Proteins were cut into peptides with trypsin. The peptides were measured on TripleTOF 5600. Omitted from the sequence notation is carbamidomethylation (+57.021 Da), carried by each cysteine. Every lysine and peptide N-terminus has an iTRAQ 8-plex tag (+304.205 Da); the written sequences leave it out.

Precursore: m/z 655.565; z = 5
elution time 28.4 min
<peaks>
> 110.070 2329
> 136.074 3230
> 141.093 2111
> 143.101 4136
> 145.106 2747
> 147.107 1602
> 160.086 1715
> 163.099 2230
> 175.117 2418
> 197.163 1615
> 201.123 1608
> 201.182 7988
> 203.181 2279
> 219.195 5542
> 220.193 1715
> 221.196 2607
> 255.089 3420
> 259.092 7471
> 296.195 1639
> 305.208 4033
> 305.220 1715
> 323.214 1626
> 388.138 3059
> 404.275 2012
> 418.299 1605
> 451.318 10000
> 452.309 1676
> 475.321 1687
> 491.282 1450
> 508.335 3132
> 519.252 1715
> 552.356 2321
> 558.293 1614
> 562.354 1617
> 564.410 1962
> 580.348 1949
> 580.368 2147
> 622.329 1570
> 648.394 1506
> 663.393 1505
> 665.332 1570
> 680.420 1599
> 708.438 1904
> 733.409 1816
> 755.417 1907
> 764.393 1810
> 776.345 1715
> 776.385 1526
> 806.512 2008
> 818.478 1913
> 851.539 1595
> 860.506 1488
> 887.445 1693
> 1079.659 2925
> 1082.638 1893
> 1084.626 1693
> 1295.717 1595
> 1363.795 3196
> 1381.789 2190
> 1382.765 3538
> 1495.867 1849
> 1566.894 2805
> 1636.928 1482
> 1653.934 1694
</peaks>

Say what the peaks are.
y1 451.318
y2 552.356
y3 680.420
b2 851.539
b4 1079.659
b6 1295.717
b7 1382.765
b8 1495.867
b9 1566.894
b10 1653.934
y3-17 663.393
b10-17 1636.928
b10-18(2+) 818.478

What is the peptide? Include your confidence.
NKLDSESLASLEDNQVELQTK [near certain]

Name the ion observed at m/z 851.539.
The m/z 851.539 peak is b2, meaning the first 2 residues (NK), charge 1+.

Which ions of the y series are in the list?
y1, y2 and y3.

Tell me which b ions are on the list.
b2, b4, b6, b7, b8, b9 and b10.

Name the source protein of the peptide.
Srp40 C-terminal domain-containing protein (Ahy_B01g055015, A0A445AUU6), residues 210 to 230; it is shared, with other genes numbering 1.